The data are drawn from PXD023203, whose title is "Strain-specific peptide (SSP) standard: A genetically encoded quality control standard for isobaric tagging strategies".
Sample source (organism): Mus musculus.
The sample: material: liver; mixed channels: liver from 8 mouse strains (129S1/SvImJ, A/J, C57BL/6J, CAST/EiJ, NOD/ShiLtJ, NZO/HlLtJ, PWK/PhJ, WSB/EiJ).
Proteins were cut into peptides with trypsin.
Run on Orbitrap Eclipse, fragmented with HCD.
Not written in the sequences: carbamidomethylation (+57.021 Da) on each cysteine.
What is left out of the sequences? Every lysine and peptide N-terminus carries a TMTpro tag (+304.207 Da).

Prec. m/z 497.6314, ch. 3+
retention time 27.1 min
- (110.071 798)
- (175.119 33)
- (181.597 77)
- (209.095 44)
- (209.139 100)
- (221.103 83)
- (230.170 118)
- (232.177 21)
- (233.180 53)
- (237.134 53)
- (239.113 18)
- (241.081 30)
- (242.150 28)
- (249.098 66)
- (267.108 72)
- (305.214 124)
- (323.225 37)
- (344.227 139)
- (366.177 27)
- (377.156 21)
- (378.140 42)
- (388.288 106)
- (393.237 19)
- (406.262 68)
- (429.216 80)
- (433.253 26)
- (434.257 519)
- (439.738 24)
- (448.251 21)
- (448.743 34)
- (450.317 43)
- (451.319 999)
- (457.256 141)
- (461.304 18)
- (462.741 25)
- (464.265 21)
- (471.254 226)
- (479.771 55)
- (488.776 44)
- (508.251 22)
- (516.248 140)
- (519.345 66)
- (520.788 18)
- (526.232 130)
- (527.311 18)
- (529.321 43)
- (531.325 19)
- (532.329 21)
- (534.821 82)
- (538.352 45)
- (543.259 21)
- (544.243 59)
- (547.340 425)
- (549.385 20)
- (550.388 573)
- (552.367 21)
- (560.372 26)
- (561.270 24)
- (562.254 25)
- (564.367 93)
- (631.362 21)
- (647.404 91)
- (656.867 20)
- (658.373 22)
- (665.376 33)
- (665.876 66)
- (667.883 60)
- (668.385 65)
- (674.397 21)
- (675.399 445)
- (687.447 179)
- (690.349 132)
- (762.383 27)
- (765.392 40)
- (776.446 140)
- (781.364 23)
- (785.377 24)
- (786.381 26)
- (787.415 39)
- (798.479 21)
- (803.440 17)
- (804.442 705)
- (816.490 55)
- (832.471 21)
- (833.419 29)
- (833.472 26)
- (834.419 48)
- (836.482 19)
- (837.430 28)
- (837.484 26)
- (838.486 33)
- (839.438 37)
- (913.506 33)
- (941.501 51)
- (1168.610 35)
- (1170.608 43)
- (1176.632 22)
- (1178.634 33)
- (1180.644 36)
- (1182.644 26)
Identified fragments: 451.319 [y1], 550.388 [y2], 687.447 [y3], 344.227 [y3^2], 816.490 [y4], 529.321 [y6^2], 434.257 [b1], 547.340 [b2], 675.399 [b3], 804.442 [b4], 941.501 [b5], 471.254 [b5^2], 520.788 [b6^2], 798.479 [y4-H2O], 464.265 [y5-NH3^2], 658.373 [b3-NH3], 787.415 [b4-NH3], 462.741 [b5-NH3^2], 406.262 [a1], 519.345 [a2], 647.404 [a3], 776.446 [a4], 913.506 [a5], 209.139 [HV-CO internal], 237.134 [HV internal], 239.113 [EH-CO internal], 242.150 [LQ internal], 249.098 [EH-H2O internal], 267.108 [EH internal], 366.177 [EHV internal], 508.251 [LQEH internal], 110.071 [imm. H], 305.214 [whole tag]
Putative peptide: ELQEHVK 75%; EIQEHVK 25%
Mass alone cannot separate the I and L versions.
Measured neutral mass: 1489.872 Da